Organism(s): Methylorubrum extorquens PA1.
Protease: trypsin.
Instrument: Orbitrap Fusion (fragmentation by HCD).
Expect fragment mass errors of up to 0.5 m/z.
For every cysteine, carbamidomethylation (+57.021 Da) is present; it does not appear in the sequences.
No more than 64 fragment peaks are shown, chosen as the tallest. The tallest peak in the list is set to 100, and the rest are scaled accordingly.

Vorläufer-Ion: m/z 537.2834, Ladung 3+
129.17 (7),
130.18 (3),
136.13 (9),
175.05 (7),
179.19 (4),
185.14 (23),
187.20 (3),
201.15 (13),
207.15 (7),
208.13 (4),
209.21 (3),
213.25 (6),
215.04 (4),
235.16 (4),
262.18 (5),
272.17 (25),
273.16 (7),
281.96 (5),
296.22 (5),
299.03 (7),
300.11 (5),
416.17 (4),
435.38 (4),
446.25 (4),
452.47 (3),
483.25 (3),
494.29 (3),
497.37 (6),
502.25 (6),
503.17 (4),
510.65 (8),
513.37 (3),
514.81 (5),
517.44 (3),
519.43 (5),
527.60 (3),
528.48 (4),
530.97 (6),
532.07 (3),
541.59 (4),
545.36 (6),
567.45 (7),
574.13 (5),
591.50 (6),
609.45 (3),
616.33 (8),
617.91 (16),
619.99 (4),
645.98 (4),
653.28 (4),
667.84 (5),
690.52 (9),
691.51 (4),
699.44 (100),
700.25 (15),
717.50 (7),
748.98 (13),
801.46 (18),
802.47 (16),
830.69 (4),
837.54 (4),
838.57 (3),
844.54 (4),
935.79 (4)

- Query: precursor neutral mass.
  In daltons, 1608.828, from (m/z − 1.00728) × 3.

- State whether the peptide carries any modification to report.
  No reportable modification.

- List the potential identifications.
  LVYTLENADRPYR, 99%

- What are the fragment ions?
  y1 at 175.05; y3 at 435.38; y7 2+ at 446.25; y9 2+ at 567.45; y10 2+ at 617.91; y11 2+ at 699.44; y12 2+ at 748.98; b2 at 213.25; y11-H2O 2+ at 690.52; a2 at 185.14; imm Y at 136.13

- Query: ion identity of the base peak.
  m/z 699.44 is labelled y11 2+, which refers to the last 11 residues (YTLENADRPYR), charge 2+.